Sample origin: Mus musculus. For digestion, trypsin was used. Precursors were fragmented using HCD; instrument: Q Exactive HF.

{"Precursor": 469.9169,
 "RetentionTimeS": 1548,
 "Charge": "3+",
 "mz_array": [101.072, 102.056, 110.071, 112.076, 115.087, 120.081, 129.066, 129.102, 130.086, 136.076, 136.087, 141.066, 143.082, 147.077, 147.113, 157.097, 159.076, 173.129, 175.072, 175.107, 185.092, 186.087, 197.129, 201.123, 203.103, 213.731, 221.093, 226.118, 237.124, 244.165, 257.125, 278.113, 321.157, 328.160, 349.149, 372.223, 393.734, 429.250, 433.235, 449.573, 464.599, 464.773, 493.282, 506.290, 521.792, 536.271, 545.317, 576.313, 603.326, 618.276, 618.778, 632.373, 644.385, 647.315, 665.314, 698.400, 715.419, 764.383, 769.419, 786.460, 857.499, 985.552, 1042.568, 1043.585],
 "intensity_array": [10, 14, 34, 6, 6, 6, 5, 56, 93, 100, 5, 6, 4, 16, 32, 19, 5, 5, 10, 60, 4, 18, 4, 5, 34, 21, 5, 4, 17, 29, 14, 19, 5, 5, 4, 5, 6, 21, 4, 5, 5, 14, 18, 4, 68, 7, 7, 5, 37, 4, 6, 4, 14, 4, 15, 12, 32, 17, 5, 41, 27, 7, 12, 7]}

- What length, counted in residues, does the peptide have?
  14 amino acid residues.

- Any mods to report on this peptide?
  No, there is none to report.

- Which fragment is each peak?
  101.072 immonium Q, 115.087 int. AA-CO, 129.066 int. GA, 129.102 y1-H2O, 130.086 y1-NH3, 136.076 immonium Y, 143.082 int. AA, 147.113 y1, 175.107 a2, 185.092 b2-H2O, 186.087 int. GGA, 203.103 b2, 221.093 int. YG, 257.125 int. GGAA, 278.113 int. YGG, 349.149 int. YGGA, 393.734 y7 2+, 429.250 y8 2+, 464.773 y9 2+, 493.282 y10 2+, 521.792 y11 2+, 545.317 y4, 603.326 y12 2+, 644.385 y5, 698.400 y6-NH3, 715.419 y6, 769.419 y7-NH3, 786.460 y7, 857.499 y8, 985.552 y10, 1042.568 y11

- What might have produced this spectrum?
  {"TTYGGAAAAVRQNK": "near certain, 99%"}